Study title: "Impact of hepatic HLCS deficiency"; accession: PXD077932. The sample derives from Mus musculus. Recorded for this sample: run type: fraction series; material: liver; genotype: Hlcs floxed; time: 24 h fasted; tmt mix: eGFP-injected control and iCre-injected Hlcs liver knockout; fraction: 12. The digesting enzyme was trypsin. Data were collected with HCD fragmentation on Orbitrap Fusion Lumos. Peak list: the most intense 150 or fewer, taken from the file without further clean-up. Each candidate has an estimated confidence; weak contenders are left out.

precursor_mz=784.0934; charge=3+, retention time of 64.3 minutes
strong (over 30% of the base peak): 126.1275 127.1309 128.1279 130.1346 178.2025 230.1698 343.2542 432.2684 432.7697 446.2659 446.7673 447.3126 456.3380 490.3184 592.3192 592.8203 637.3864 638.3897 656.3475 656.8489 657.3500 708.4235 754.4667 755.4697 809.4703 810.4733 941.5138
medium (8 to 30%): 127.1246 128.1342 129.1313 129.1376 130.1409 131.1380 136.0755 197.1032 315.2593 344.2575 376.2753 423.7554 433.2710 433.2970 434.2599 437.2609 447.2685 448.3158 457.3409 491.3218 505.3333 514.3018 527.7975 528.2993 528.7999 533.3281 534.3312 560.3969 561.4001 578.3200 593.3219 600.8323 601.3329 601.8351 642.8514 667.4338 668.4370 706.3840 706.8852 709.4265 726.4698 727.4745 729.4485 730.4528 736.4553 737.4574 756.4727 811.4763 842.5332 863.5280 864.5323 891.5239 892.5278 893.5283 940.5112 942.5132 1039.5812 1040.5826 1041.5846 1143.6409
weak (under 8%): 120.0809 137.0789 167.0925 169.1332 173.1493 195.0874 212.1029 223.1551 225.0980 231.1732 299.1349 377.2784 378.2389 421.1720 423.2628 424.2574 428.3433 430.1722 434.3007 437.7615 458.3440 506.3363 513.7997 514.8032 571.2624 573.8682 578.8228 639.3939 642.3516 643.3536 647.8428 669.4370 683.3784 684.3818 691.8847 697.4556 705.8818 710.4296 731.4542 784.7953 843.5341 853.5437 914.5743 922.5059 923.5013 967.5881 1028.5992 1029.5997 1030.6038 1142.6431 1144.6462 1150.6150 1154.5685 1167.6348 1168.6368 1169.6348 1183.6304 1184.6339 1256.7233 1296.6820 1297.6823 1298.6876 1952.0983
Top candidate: [+229.1629]-LLPNSHYEQVMTAFGGK[+229.1629] (near certain)
PTMs: a TMT 6/10/11-plex tag on the N-terminus and a TMT 6/10/11-plex tag on K17 | Molecular formula: C101[13C]8H170N24[15N]2O29S | Monoisotopic mass: 2349.2557 Da | Error: +1.1 ppm | Share of listed intensity explained: 67% | Cleavages seen: 15 of 16 | Protein's organism: Mus musculus
Fragment ions:
  754.4667 b5
  755.4697 b5 13C
  456.3380 b2
  490.3184 y3
  656.8489 b9++ 13C
  230.1698 whole tag
  126.1275 reporter ion
  637.3864 y4
  128.1279 reporter ion
  657.3500 b9++ 13C2
  708.4235 y5
  656.3475 b9++
  809.4703 y6
  130.1346 reporter ion
  592.3192 b8++
  446.2659 b6++
  127.1309 reporter ion
  810.4733 y6 13C
  343.2542 b1
  638.3897 y4 13C
  376.2753 y1
  940.5112 y7
  457.3409 b2 13C
  129.1313 reporter ion
  528.2993 b7++ 13C
  667.4338 b4
  709.4265 y5 13C
  129.1376 reporter ion
  131.1380 reporter ion
  491.3218 y3 13C
  433.2970 y2
  128.1342 reporter ion
  736.4553 b5-H2O
  527.7975 b7++
  668.4370 b4 13C
  756.4727 b5 13C2
  892.5278 b6 13C
  891.5239 b6
  130.1409 reporter ion
  726.4698 a5
  136.0755 Imm-Y
  437.2609 b6-H2O++
  127.1246 reporter ion
  1040.5826 y8 13C
  727.4745 a5 13C
  737.4574 b5-H2O 13C
  1039.5812 y8
  528.7999 b7++ 13C2
  811.4763 y6 13C2
  864.5323 a6 13C
  197.1032 internal SH-CO
  863.5280 a6
  315.2593 a1
  893.5283 b6 13C2
  344.2575 b1 13C
  1041.5846 y8 13C2
  231.1732 whole tag 13C
  377.2784 y1 13C
  421.1720 internal YEQ
  428.3433 a2
  710.4296 y5 13C2
  1183.6304 b8
  705.8818 b10++
  437.7615 b6-H2O++ 13C
  1298.6876 y10 13C2
  639.3939 y4 13C2
  299.1349 internal PNS
  669.4370 b4 13C2
  430.1722 internal HYE
  434.3007 y2 13C
  120.0809 Imm-F
  1150.6150 y9-NH3
  225.0980 internal SH
  1167.6348 y9
  137.0789 Imm-Y 13C
  212.1029 internal PN
  1297.6823 y10 13C
  1184.6339 b8 13C
  458.3440 b2 13C2
  923.5013 y7-H2O 13C
  922.5059 y7-H2O
  1296.6820 y10